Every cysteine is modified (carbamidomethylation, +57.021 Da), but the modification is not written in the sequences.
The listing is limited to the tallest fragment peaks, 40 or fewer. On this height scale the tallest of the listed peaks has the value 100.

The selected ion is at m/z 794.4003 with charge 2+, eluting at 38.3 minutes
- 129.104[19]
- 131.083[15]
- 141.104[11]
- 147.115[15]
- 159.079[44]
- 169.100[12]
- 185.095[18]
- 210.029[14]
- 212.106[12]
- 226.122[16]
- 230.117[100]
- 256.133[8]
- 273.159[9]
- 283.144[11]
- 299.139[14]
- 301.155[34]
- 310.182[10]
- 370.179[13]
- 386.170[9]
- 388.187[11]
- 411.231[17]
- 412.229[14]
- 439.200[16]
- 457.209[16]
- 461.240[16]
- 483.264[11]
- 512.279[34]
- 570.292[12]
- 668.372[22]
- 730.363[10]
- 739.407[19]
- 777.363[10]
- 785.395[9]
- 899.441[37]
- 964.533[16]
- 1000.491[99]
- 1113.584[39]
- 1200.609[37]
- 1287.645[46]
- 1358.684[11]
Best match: SAAASSITCAGVTTYK, 0.99
Modifications: only the fixed ones; Molecular formula: C66H110N18O25S; Calculated mass: 1586.7610 Da; Precursor mass error: +15.8 ppm; Matched intensity: 78%; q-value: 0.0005; Specificity: one end was not made by the enzyme; Stretches of unproven order: S1-A2, G11-V12
Assigned peaks: y1 = 147.12; y2 = 310.18; y3 = 411.23; y4 = 512.28; y6 = 668.37; y7 = 739.41; y8 = 899.44; y9 = 1000.49; y10 = 1113.58; y11 = 1200.61; y12 = 1287.65; y13 = 1358.68; b2 = 159.08; b3 = 230.12; b4 = 301.16; b5 = 388.19; y1-H2O = 129.10; b3-H2O = 212.11; b4-H2O = 283.14; b5-H2O = 370.18; b6-H2O = 457.21; b7-H2O = 570.29; a2 = 131.08; a4 = 273.16; prec-H2O²⁺ = 785.40

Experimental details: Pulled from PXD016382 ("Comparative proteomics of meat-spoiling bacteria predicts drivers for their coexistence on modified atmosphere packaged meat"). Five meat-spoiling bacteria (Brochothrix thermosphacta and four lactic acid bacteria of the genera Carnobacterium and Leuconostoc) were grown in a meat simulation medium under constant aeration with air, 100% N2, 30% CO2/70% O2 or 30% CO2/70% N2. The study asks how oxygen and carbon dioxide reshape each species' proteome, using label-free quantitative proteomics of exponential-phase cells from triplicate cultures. Experimental condition: material: bacterial cells; medium: meat simulation medium; time: exponential growth phase. The digest was prepared with trypsin. Peptides were fragmented with HCD and the spectra were recorded on Q Exactive HF-X.